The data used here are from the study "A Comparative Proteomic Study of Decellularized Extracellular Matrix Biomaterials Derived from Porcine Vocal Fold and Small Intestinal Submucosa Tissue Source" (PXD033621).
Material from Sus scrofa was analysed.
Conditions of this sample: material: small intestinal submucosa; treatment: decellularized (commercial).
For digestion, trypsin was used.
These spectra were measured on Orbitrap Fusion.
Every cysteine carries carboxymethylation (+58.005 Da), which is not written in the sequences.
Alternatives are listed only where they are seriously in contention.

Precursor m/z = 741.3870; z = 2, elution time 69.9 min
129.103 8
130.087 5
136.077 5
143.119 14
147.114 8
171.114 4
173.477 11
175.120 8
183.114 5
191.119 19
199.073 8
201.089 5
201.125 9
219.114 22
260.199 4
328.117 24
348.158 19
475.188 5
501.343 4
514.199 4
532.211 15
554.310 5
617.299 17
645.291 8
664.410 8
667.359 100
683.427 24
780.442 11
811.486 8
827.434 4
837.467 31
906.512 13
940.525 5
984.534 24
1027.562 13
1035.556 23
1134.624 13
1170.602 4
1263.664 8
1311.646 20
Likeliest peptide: FAEVENQYQLLK
Reliability: almost certain
Close rivals: none in contention
Elemental formula: C68H104N16O21; Share of listed intensity explained: 29%; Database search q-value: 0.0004; Protein match: IKBKB interacting protein (IKBIP, A0A8D1S598); Neutral mass: 1480.759 Da; Stretches of unproven order: F1-A2, N6-Q7, Q9-L10
What each peak is:
- y_8, 1035.556
- b_2, 219.114
- a_2, 191.119
- b_3, 348.158
- y_9, 1134.624
- y_7, 906.512
- y_1-H2O, 129.103
- y_10, 1263.664
- y_5, 664.410
- y_1, 147.114
- immonium Y, 136.077
- y_1-NH3, 130.087
- y_4, 501.343
- y_2, 260.199